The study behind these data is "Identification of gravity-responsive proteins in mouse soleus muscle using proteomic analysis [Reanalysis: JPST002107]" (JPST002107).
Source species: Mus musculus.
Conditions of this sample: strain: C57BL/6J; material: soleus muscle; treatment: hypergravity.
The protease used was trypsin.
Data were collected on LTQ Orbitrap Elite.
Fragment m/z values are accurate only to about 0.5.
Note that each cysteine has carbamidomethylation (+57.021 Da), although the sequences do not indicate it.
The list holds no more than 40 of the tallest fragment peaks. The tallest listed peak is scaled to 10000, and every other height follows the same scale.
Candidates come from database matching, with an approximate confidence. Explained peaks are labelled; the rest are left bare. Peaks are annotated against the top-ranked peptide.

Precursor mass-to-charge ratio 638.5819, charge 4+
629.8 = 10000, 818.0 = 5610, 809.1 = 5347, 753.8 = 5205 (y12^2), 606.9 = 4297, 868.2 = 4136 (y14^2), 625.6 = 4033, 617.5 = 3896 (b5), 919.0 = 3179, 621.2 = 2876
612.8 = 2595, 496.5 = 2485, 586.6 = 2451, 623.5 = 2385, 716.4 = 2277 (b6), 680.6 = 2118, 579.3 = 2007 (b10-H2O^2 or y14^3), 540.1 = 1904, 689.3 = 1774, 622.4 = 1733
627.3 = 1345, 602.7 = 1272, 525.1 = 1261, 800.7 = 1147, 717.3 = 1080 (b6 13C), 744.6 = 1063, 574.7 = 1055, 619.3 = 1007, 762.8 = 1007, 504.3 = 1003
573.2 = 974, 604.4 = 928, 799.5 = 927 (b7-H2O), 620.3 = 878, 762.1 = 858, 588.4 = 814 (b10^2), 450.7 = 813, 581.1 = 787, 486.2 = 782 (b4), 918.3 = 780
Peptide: TREVMVTTQEQTHISHEQIRK
P(correct): 99%
Modifications: none | Calculated mass: 2550.2973 Da | Precursor error: +0.5 ppm | Share of listed intensity explained: 23% | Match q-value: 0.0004 | Protein match: Titin (Ttn, A2ASS6) | Taxon: Mus musculus | Measured neutral mass: 2550.298 Da | Stretches of unproven order: T1-V4, T8-Q9, Q11-K21